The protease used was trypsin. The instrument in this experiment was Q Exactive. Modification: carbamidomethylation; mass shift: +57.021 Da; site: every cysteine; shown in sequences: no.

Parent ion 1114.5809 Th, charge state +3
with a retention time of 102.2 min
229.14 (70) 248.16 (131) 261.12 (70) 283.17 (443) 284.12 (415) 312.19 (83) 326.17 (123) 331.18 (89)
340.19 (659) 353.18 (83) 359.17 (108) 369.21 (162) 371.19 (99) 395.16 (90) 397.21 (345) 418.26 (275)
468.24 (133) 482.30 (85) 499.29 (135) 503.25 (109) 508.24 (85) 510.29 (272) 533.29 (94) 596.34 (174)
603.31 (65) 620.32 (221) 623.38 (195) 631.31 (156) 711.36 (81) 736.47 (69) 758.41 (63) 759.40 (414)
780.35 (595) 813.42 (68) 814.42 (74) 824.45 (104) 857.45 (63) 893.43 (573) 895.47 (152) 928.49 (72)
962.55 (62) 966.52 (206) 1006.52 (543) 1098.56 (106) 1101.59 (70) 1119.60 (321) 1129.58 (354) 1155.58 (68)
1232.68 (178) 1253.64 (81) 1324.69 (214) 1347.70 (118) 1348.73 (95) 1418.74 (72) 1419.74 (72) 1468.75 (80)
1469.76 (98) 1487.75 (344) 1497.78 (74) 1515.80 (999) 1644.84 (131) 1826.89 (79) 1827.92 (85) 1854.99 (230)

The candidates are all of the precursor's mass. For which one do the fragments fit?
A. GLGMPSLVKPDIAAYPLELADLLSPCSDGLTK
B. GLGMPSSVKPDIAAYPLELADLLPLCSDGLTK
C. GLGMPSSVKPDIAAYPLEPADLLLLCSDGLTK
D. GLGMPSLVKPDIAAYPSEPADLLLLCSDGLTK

Candidate C.

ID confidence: 99%
Identified fragments: 248.16 (y(2)); 261.12 (int YP); 284.12 (int PAD); 326.17 (int PDI); 331.18 (a(4)); 340.19 (int PLE); 359.17 (b(4)); 371.19 (int PSSV); 397.21 (int PDIA); 418.26 (y(4)); 468.24 (int PDIAA); 499.29 (int PSSVK); 503.25 (int YPLE); 510.29 (int PADLL); 533.29 (y(5)); 596.34 (int PSSVKP); 620.32 (y(6)); 631.31 (int PDIAAY); 758.41 (y(14) 2+); 780.35 (y(7)); 814.42 (y(15)-NH3 2+); 857.45 (b(9)); 893.43 (y(8)); 1006.52 (y(9)); 1101.59 (y(10)-H2O); 1119.60 (y(10)); 1232.68 (y(11)); 1253.64 (b(13)); 1324.69 (b(14)); 1347.70 (y(12)); 1418.74 (y(13)); 1419.74 (y(13) iso1); 1469.76 (b(15)-H2O); 1487.75 (b(15)); 1497.78 (y(14)-H2O); 1515.80 (y(14)); 1644.84 (y(15)); 1854.99 (y(17))